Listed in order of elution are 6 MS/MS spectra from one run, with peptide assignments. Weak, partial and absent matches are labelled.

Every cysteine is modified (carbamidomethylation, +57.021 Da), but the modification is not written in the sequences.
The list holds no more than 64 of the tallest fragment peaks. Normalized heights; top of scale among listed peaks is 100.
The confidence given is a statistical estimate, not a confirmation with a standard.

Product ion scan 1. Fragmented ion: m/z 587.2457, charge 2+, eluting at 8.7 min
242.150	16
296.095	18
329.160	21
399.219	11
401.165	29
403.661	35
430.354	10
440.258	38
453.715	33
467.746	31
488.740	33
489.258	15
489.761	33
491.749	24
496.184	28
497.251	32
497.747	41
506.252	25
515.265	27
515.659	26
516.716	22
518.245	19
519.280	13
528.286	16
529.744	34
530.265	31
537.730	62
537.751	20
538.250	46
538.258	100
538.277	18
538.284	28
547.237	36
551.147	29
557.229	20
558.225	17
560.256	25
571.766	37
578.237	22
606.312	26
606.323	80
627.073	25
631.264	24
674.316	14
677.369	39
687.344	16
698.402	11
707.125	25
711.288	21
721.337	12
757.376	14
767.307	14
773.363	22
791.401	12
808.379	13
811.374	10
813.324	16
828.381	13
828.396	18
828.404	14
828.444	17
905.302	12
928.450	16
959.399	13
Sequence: T(ph)NSNASTVSGR (likely, 75%); or TNS(ph)NASTVSGR (long shot, 10%)
Same sequence; the site is what is uncertain.
Protein's organism: Homo sapiens
Interpreted peaks, taking the likeliest candidate: y5 (519.280) | precursor-H3PO4 2+ (538.258) | b5-NH3 (551.147) | b6-H3PO4 (557.229) | precursor-H2O 2+ (578.237) | y6 (606.323) | y7 (677.369) | y8 (791.401)

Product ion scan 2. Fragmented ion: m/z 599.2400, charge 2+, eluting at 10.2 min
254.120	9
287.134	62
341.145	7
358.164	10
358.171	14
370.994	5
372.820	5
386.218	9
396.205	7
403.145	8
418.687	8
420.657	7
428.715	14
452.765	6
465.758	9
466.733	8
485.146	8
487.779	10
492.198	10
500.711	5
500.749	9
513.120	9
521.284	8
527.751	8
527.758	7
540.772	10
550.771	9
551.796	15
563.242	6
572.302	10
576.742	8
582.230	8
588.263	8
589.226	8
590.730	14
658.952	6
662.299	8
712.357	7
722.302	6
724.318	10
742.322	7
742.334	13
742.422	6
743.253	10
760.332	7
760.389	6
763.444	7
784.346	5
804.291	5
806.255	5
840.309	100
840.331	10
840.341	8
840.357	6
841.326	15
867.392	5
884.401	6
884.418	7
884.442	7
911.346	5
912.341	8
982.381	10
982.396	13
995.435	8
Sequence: SQAAPGSS(ph)PCR (likely, 75%); or SQAAPGS(ph)SPCR (long shot, 20%)
Same sequence; the site is what is uncertain.
Protein's organism: Homo sapiens
Interpreted peaks, taking the likeliest candidate: b3 (287.134) | b4-NH3 (341.145) | b4 (358.171) | y7 2+ (420.657) | y5-H3PO4 (588.263) | precursor-NH3 2+ (590.730) | y7-H3PO4 (742.334) | y6 (743.253) | y7 (840.309) | y9-H3PO4 (884.401) | y8 (911.346) | y9 (982.381)

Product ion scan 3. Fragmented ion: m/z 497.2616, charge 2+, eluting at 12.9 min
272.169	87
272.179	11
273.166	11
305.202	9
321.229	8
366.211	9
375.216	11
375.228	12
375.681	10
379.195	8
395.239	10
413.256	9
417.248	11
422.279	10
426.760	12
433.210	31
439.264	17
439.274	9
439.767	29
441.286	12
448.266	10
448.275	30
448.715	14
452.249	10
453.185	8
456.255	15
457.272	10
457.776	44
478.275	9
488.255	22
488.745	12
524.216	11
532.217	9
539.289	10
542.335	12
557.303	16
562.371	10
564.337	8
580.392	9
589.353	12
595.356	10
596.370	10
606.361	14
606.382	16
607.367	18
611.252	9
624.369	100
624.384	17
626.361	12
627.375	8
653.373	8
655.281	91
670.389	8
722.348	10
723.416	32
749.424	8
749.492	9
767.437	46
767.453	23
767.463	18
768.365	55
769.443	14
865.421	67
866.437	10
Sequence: KPLTTT(ph)PR (near certain, 98%)
Modified residues: phosphorylation on T6; Chemical formula: C40H73N12O15P; Protein's organism: Homo sapiens; Residues the ladder does not order: P7-R8
Interpreted peaks: y2 (272.169) | b3-H2O (321.229) | y6-H2O 2+ (375.681) | b4-H2O (422.279) | y7 2+ (433.210) | precursor-H3PO4 2+ (448.275) | y3 (453.185) | y4-H3PO4 (456.255) | precursor-H2O 2+ (488.255) | precursor-NH3 2+ (488.745) | y5-H3PO4 (557.303) | b6-H3PO4 (624.369) | y5 (655.281) | y6-H3PO4 (670.389) | b6 (722.348) | y7-H3PO4 (767.437) | y6 (768.365) | y7 (865.421)

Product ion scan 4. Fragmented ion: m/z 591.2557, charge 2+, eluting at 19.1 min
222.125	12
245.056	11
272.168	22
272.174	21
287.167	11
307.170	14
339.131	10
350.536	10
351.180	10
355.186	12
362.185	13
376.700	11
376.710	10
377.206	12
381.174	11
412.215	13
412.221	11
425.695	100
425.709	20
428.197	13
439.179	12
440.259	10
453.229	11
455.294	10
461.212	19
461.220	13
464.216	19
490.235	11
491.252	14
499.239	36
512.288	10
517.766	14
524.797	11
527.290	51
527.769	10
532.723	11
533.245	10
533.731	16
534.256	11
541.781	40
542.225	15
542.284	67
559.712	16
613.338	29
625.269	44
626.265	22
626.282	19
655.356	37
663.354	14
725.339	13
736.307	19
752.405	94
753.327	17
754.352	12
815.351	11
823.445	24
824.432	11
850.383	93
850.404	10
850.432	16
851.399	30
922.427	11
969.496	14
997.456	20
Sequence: EMAPQSVS(ph)PR (near certain, 98%)
Modified residues: phosphorylation on S8; Chemical formula: C45H77N14O19PS; Protein's organism: Homo sapiens; Residues the ladder does not order: E1-M2, S6-S8, P9-R10
Interpreted peaks: y2 (272.174) | y7-H3PO4 2+ (376.710) | y8-H3PO4 2+ (412.221) | y7 2+ (425.695) | internal MAPQ (428.197) | y4-H3PO4 (440.259) | y8 2+ (461.212) | y5-H3PO4 (527.290) | y5 (625.269) | b6-H2O (626.265) | y6-H3PO4 (655.356) | b7-H2O (725.339) | y6-NH3 (736.307) | y7-H3PO4 (752.405) | y6 (753.327) | y8-H3PO4 (823.445) | y7 (850.383)

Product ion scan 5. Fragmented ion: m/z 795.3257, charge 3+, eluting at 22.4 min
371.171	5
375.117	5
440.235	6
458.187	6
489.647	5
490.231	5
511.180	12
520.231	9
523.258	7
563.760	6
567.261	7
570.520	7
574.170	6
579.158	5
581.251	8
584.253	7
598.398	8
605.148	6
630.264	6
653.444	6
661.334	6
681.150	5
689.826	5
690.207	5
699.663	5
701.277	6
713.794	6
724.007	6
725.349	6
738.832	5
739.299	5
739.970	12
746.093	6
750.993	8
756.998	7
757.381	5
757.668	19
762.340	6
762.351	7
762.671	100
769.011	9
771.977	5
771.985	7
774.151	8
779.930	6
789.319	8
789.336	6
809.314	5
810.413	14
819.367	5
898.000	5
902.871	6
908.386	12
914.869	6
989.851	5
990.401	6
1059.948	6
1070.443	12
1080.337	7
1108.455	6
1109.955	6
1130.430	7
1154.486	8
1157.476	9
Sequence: APDSTLRS(ph)PSS(ph)PIHEEDEEK (toss-up, 50%); or APDSTLRS(ph)PS(ph)SPIHEEDEEK (long shot, 20%); or APDS(ph)TLRSPSS(ph)PIHEEDEEK (long shot, 10%)
Same sequence; the site is what is uncertain.
Interpreted peaks, taking the likeliest candidate: y7 2+ (458.187) | internal HEED (511.180) | y4 (520.231) | b11-H3PO4 2+ (581.251) | y12-H3PO4 2+ (689.826) | y18 3+ (739.299) | precursor-H3PO4 3+ (762.671) | precursor-H2O 3+ (789.319) | b8-H3PO4 (810.413) | b15-H3PO4 2+ (819.367) | b8 (908.386) | b17 2+ (990.401) | b19-H3PO4 2+ (1070.443) | y18 2+ (1108.455)

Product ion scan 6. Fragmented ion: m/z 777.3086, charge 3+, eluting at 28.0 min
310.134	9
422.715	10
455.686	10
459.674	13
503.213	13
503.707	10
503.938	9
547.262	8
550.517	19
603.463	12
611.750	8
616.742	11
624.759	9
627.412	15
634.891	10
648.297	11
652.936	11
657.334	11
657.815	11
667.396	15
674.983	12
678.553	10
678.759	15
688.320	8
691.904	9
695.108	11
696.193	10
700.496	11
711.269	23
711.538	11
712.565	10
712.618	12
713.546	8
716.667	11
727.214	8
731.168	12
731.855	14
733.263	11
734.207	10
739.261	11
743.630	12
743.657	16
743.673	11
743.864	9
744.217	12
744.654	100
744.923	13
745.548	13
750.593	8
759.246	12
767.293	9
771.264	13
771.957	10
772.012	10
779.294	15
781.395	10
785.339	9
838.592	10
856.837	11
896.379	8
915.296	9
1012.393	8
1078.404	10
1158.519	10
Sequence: TPEQYYQTFS(ph)PSSSHS(ph)PAR (long shot, 20%); or T(ph)PEQYYQTFSPSSSHS(ph)PAR (long shot, 5%); or TPEQYYQTFS(ph)PSSS(ph)HSPAR (long shot, 5%)
Same sequence; the site is what is uncertain.
Interpreted peaks, taking the likeliest candidate: b3-H2O (310.134) | y9 2+ (503.213) | y18 3+ (743.630) | precursor-H3PO4 3+ (744.654) | b18 2+ (1078.404) | b9 (1158.519)

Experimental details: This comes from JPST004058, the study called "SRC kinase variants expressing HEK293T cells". Sampled organism(s): Homo sapiens. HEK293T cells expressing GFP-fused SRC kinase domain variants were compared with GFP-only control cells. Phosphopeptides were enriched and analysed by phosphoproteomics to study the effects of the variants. Sample conditions: strain: HEK293T; material: cell lysate; extract: TiO2 phosphopeptide enrichment. Peptides were generated by digestion with trypsin.